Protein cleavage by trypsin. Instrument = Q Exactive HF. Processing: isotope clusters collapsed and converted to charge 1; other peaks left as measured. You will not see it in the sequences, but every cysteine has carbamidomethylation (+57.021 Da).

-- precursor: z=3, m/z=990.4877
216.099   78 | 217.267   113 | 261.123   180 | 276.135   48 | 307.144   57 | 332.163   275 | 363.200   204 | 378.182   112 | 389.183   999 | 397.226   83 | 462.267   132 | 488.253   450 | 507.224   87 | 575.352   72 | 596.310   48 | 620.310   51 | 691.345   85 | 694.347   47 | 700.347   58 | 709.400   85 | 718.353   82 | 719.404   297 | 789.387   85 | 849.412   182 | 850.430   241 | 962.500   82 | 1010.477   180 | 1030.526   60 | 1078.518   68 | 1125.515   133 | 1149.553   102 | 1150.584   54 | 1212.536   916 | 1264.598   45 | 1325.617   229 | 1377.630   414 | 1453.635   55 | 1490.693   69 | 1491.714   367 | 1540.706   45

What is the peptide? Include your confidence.
SAYPWLAQLSIAQSQISDCMGSLVTSR (confidence 99%)

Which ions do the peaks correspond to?
332.163 (int AYP), 363.200 (y3), 389.183 (int MGSL), 397.226 (int PWL), 462.267 (y4), 575.352 (y5), 700.347 (b6-H2O), 709.400 (int PWLAQL), 718.353 (b6), 719.404 (y7), 789.387 (b7), 1010.477 (y9), 1030.526 (b9), 1125.515 (y10), 1212.536 (y11), 1325.617 (y12), 1540.706 (y14)

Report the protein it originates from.
Complement factor B isoform X1 (cfb, A0ACD6B6J4), residues 480 to 506.

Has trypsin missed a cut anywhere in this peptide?
None were missed.